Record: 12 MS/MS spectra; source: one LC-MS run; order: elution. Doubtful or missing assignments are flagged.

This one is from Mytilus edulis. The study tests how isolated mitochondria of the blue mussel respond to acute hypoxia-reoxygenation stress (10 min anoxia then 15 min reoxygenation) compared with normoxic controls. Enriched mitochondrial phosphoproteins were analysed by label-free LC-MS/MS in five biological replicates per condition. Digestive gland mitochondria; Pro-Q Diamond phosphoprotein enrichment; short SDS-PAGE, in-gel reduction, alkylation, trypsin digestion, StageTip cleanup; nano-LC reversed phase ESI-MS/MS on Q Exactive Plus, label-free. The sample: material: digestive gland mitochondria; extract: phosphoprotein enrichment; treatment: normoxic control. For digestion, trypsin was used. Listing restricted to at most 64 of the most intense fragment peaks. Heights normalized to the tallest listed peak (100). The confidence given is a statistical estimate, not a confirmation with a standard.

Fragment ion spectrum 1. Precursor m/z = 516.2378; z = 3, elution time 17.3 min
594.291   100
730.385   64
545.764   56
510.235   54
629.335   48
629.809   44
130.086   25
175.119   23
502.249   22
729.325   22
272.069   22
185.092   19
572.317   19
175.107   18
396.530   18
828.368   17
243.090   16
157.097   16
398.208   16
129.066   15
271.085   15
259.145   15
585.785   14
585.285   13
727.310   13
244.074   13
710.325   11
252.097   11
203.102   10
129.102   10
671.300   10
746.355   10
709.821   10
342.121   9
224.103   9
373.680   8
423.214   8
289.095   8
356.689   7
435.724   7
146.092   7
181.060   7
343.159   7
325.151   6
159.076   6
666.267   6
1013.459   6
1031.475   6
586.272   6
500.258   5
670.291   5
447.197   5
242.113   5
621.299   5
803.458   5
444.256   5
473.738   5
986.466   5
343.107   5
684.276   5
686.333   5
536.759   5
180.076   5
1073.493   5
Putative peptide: QC[Carbamidomethyl]APSGTVGGDEGRR [0.75] / something else [0.25]
Observed mass: 1545.692 Da
Peak assignments:
175.119	y1
259.145	y4^2
746.355	y7
373.680	y7^2
423.214	y8^2
473.738	y9^2
502.249	y10^2
545.764	y11^2
594.291	y12^2
396.530	y12^3
629.809	y13^2
709.821	y14^2
289.095	b2
500.258	y4-17
729.325	y7-17
986.466	y10-17
1073.493	y11-17
536.759	y11-18^2
585.285	y12-18^2
621.299	y13-17^2
271.085	b2-18
272.069	b2-17
342.121	b3-18
343.107	b3-17
684.276	b7-18
510.235	precursor-18^3
129.102	int. VG-28
157.097	int. VG
159.076	int. GT
185.092	int. PS
224.103	int. PSG-18
242.113	int. PSG
343.159	int. PSGT
585.785	y12-18^2 isotope
710.325	y14^2 isotope

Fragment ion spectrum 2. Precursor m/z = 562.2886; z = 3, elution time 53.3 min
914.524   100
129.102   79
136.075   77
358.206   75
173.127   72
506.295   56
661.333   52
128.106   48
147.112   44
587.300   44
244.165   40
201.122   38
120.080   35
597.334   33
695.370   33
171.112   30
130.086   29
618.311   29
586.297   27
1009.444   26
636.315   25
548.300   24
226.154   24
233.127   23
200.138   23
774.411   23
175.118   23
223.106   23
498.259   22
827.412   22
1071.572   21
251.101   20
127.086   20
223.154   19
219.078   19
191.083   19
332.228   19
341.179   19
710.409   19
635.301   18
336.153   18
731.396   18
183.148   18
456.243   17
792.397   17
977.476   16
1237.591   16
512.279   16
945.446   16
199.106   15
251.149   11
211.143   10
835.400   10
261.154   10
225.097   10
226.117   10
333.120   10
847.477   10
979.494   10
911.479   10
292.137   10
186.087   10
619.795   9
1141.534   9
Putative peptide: KPTANLDSYFTDK[Carbamidomethyl]K [0.75] / something else [0.25]
Observed mass: 1683.844 Da
Peak assignments:
147.112	y1
332.228	y2
548.300	y4
695.370	y5
226.154	b2
512.279	b5
827.412	b8
619.795	b11^2
129.102	y1-18
130.086	y1-17
635.301	y10-18^2
120.080	imm(F)
136.075	imm(Y)

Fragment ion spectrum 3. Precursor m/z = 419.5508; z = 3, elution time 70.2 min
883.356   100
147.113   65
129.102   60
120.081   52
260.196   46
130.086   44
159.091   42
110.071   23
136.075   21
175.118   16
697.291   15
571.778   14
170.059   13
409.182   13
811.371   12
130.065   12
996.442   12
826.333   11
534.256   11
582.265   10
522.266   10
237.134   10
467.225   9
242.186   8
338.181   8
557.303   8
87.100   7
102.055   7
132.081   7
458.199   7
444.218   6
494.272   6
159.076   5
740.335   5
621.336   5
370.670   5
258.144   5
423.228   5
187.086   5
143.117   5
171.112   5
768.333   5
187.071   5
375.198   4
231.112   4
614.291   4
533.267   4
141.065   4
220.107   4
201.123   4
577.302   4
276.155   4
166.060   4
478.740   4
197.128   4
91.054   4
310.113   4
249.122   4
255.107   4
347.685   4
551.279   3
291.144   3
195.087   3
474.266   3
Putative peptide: LGEDRFYDLK selected as M+1 [0.99]
Matched intensity: 45%
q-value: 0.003
Protein's organism: Mytilus edulis
Observed mass: 1255.631 Da (M+1 peak)
Order not fixed by the main ion series: D4-D8
Peak assignments:
147.113	y1
260.196	y2
478.740	y7^2
571.778	y9^2
171.112	b2
996.442	b8
129.102	y1-18
130.086	y1-17
242.186	y2-18
534.256	y8-18^2
143.117	a2
458.199	int. GEDR
582.265	int. DRFY
102.055	imm(E)
120.081	imm(F)
136.075	imm(Y)

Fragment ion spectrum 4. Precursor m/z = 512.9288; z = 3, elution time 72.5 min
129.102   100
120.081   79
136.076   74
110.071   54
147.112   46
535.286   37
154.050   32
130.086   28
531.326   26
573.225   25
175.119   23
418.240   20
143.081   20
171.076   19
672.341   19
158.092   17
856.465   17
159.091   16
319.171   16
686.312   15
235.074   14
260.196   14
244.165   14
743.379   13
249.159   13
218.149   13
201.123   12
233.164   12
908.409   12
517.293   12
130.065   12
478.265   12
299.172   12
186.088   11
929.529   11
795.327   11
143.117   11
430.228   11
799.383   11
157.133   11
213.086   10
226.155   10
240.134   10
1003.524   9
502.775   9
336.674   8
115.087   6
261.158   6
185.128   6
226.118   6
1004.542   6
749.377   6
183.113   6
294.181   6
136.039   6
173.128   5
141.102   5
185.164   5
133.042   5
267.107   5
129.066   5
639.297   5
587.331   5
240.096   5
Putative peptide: SM[Oxidation]NALFLAHGPSFK selected as M+1 [0.98]
Matched intensity: 44%
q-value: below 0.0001
Protein's organism: Mytilus edulis
Observed mass: 1535.765 Da (M+1 peak)
Order not fixed by the main ion series: S1-M2, N3-L5, P11-S12
Peak assignments:
147.112	y1
294.181	y2
478.265	y4
535.286	y5
672.341	y6
336.674	y6^2
743.379	y7
856.465	y8
1003.524	y9
235.074	b2
129.102	y1-18
130.086	y1-17
171.076	b2-64
299.172	int. NAL
110.071	imm(H)
120.081	imm(F)

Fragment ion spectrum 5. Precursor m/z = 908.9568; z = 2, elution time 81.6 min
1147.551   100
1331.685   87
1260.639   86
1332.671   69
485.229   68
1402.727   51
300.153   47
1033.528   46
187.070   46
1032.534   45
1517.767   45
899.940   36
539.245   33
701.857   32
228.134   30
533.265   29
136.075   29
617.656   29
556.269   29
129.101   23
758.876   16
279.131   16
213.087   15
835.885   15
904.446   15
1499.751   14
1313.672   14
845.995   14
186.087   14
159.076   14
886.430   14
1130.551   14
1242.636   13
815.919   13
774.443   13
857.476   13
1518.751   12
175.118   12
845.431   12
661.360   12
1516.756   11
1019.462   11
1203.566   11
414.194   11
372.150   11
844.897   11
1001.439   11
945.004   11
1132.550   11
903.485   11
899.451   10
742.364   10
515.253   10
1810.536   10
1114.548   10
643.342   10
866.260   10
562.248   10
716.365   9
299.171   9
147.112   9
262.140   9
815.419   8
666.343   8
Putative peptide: DALNAAIDEEIKRDDK selected as M+1 [0.99]
Matched intensity: 72%
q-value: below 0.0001
Observed mass: 1815.899 Da (M+1 peak)
Order not fixed by the main ion series: D1-A2, R13-D14
Peak assignments:
147.112	y1
262.140	y2
533.265	y4
661.360	y5
774.443	y6
903.485	y7
1032.534	y8
1147.551	y9
1260.639	y10
1331.685	y11
666.343	y11^2
1402.727	y12
701.857	y12^2
1516.756	y13
758.876	y13^2
815.419	y14^2
187.070	b2
300.153	b3
414.194	b4
485.229	b5
556.269	b6
129.101	y1-18
515.253	y4-18
643.342	y5-18
1242.636	y10-18
1313.672	y11-18
1499.751	y13-17
539.245	b6-17
159.076	a2
899.451	precursor-18^2
899.940	precursor-17^2
186.087	int. NA
228.134	int. LN
299.171	int. ALN
815.919	y14^2 isotope
1033.528	y8 isotope
1517.767	y13 isotope

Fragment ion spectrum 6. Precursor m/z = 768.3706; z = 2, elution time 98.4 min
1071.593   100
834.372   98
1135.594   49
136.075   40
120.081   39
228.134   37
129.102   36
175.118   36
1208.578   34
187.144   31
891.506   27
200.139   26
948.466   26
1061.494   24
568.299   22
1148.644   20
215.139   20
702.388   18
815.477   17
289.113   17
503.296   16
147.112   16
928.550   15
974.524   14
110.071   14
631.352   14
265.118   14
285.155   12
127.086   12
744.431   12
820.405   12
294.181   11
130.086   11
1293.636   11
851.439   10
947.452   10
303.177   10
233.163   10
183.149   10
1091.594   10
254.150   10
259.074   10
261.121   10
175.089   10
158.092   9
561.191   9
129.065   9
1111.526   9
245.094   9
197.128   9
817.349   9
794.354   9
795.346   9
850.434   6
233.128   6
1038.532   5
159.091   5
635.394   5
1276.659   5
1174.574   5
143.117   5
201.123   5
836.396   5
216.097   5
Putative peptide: AMGTLNIPFGENDR selected as M+1 [0.85] / something else [0.15]
Matched intensity: 21%
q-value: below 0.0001
Protein's organism: Mytilus edulis
Observed mass: 1534.727 Da (M+1 peak)
Order not fixed by the main ion series: A1-T4, P8-D13
Peak assignments:
175.118	y1
834.372	y7
947.452	y8
1061.494	y9
1174.574	y10
158.092	y1-17
817.349	y7-17
175.089	a2
120.081	imm(F)

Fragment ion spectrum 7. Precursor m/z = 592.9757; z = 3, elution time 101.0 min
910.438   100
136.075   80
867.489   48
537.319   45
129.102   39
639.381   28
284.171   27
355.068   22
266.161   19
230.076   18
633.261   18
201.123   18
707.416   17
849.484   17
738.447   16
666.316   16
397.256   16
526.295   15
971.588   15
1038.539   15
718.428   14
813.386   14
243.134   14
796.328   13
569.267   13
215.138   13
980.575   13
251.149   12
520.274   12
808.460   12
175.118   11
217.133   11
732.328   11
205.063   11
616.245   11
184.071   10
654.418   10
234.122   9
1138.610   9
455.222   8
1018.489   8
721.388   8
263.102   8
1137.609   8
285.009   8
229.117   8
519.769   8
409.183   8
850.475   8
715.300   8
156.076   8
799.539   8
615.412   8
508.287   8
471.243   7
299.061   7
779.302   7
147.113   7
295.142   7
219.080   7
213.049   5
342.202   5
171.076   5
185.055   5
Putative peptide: M[Oxidation]GGSVANYIEVLELHK selected as M+1 [0.99]
Matched intensity: 44%
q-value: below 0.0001
Protein's organism: Mytilus edulis
Observed mass: 1775.905 Da (M+1 peak)
Order not fixed by the main ion series: M1-G2, G3-N7
Peak assignments:
147.113	y1
284.171	y2
397.256	y3
526.295	y4
639.381	y5
738.447	y6
867.489	y7
980.575	y8
205.063	b2
633.261	b7
796.328	b8
129.102	y1-18
266.161	y2-18
508.287	y4-18
849.484	y7-18
455.222	b6-64
569.267	b7-64
616.245	b7-17
732.328	b8-64
779.302	b8-17
342.202	int. IEV
471.243	int. EVLE
136.075	imm(Y)

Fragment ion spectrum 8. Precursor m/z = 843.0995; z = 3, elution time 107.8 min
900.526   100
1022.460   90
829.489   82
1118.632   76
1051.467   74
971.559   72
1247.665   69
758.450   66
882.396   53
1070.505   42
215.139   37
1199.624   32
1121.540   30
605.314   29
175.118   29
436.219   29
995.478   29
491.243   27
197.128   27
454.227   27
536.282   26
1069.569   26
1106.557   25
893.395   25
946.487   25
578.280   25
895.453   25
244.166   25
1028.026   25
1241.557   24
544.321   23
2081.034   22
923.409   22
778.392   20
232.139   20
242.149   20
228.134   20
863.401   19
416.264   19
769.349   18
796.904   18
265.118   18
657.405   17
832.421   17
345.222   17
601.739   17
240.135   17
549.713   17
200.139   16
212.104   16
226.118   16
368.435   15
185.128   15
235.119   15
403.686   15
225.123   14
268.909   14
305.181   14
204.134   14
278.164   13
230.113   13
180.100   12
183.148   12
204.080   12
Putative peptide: ELQTYVTSNDKEFAAATIQAIGR selected as M+1 [0.99]
Matched intensity: 45%
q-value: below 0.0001
Observed mass: 2526.277 Da (M+1 peak)
Order not fixed by the main ion series: E1-T4, V6-K11
Peak assignments:
175.118	y1
232.139	y2
345.222	y3
416.264	y4
544.321	y5
657.405	y6
758.450	y7
829.489	y8
900.526	y9
971.559	y10
1118.632	y11
1247.665	y12
946.487	y18^2
1028.026	y19^2
225.123	b2-18
454.227	b4-18
769.349	b13-18^2
215.139	a2
185.128	int. AI
212.104	int. QT-18
230.113	int. QT
242.149	int. LQ
265.118	int. TY

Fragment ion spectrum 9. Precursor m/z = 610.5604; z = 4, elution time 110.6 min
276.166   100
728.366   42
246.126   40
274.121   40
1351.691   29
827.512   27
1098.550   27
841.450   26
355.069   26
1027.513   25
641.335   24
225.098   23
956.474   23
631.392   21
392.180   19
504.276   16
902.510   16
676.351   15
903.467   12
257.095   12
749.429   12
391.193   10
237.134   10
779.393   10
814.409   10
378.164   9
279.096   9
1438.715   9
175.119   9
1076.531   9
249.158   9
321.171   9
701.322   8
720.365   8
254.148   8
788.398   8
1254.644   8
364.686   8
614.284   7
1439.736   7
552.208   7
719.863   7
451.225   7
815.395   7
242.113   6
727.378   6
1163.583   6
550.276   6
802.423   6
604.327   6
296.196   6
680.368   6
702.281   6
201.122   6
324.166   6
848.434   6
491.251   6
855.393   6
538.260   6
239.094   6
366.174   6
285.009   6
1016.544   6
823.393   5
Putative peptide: LC[Carbamidomethyl]LYDVVHSPGVAADLSHIDTR selected as M+1 [0.99]
Matched intensity: 69%
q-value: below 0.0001
Observed mass: 2438.212 Da (M+1 peak)
Order not fixed by the main ion series: L1-C2, L3-V7, G11-V12
Peak assignments:
175.119	y1
276.166	y2
391.193	y3
504.276	y4
641.335	y5
321.171	y5^2
728.366	y6
364.686	y6^2
841.450	y7
956.474	y8
1027.513	y9
1098.550	y10
1254.644	y12
1351.691	y13
676.351	y13^2
1438.715	y14
719.863	y14^2
788.398	y15^2
274.121	b2
779.393	y15-18^2
246.126	a2
201.122	int. LS
225.098	int. HS
237.134	int. VH
242.113	int. SPG
254.148	int. PGV
279.096	int. YD
324.166	int. VHS
366.174	int. HID
378.164	int. YDV
392.180	int. LYD
451.225	int. DVVH
491.251	int. LYDV
552.208	int. C[Carbamidomethyl]LYD
720.365	y14^2 isotope

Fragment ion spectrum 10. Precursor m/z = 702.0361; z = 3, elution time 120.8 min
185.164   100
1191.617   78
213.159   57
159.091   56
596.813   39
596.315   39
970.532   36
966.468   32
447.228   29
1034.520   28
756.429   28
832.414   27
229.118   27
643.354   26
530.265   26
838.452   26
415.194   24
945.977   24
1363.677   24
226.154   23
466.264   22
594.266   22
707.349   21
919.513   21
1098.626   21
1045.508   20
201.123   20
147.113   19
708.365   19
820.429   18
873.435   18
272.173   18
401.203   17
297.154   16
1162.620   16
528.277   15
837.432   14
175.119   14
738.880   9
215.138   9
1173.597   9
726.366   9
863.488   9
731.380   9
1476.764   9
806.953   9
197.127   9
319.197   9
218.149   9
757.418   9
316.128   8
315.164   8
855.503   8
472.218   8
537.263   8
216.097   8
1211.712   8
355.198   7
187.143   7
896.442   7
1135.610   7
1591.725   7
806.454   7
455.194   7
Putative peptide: VIVEWLGDPKEELEFTAK selected as M+1 [0.99]
Matched intensity: 53%
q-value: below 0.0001
Protein's organism: Mytilus edulis
Observed mass: 2103.086 Da (M+1 peak)
Order not fixed by the main ion series: V1-I2, E4-W5, G7-D8, P9-K10, E12-E14
Peak assignments:
147.113	y1
218.149	y2
319.197	y3
466.264	y4
837.432	y7
966.468	y8
1191.617	y10
596.315	y10^2
1363.677	y12
1476.764	y13
738.880	y13^2
896.442	y15^2
945.977	y16^2
213.159	b2
201.123	y2-17
185.164	a2
226.154	int. PK
229.118	int. VE
316.128	int. EW
355.198	int. PKE
415.194	int. VEW
472.218	int. WLGD
528.277	int. IVEW
726.366	int. PKEELE
159.091	imm(W)
596.813	y10^2 isotope

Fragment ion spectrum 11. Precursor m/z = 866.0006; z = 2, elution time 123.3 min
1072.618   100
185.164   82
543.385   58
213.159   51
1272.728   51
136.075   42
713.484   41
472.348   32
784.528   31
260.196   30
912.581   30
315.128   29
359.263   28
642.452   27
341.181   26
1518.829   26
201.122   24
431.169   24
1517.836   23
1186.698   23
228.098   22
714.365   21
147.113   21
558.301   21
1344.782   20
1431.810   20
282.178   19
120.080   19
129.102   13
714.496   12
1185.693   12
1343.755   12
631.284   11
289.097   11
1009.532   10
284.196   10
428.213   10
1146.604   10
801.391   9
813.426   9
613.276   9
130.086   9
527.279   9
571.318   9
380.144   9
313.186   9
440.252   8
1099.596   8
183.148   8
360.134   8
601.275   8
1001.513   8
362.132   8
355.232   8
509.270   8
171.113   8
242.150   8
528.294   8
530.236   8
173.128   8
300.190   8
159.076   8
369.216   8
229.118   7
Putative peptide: VLSSASIC[Carbamidomethyl]QAAVALVLK selected as M+1 [0.99]
Matched intensity: 70%
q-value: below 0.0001
Observed mass: 1729.987 Da (M+1 peak)
Order not fixed by the main ion series: V1-L2
Peak assignments:
147.113	y1
260.196	y2
359.263	y3
472.348	y4
543.385	y5
642.452	y6
713.484	y7
784.528	y8
912.581	y9
1072.618	y10
1185.693	y11
1272.728	y12
1343.755	y13
1517.836	y15
213.159	b2
300.190	b3
129.102	y1-18
130.086	y1-17
528.294	y10-17^2
282.178	b3-18
369.216	b4-18
440.252	b5-18
527.279	b6-18
185.164	a2
159.076	int. SA
171.113	int. AV
173.128	int. LS-28
201.122	int. LS
242.150	int. AAV
284.196	int. VAL
289.097	int. C[Carbamidomethyl]Q
313.186	int. AAVA
355.232	int. AVAL
360.134	int. C[Carbamidomethyl]QA
431.169	int. C[Carbamidomethyl]QAA
1186.698	y11 isotope
1518.829	y15 isotope

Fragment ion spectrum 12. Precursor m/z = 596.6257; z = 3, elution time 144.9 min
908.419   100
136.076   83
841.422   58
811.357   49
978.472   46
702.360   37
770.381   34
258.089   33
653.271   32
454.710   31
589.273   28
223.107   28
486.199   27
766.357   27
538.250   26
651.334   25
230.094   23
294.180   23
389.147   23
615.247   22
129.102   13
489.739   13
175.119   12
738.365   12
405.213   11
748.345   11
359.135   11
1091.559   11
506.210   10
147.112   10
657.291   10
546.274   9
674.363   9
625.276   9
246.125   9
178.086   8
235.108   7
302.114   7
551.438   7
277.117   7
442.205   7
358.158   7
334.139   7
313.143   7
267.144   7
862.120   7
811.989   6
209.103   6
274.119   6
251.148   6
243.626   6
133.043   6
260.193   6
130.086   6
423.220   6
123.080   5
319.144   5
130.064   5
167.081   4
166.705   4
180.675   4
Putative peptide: GPGM[Oxidation]FFILPC[Carbamidomethyl]LDEFK selected as M+1 [0.85] / GP[Oxidation]GMFFILPC[Carbamidomethyl]LDEFK selected as M+1 [0.15]
Localization is not certain.
Matched intensity: 52%
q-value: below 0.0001
Observed mass: 1786.855 Da (M+1 peak)
Order not fixed by the main ion series: G1-M4
Peak assignments for the first candidate:
147.112	y1
294.180	y2
423.220	y3
538.250	y4
651.334	y5
811.357	y6
908.419	y7
454.710	y7^2
359.135	b4
506.210	b5
653.271	b6
766.357	b7
129.102	y1-18
130.086	y1-17
405.213	y3-18
442.205	b5-64
589.273	b6-64
702.360	b7-64
748.345	b7-18
625.276	a6
738.365	a7
302.114	int. PGM[Oxidation]
358.158	int. LDE
389.147	int. C[Carbamidomethyl]LD
486.199	int. PC[Carbamidomethyl]LD
133.043	imm(C(cam))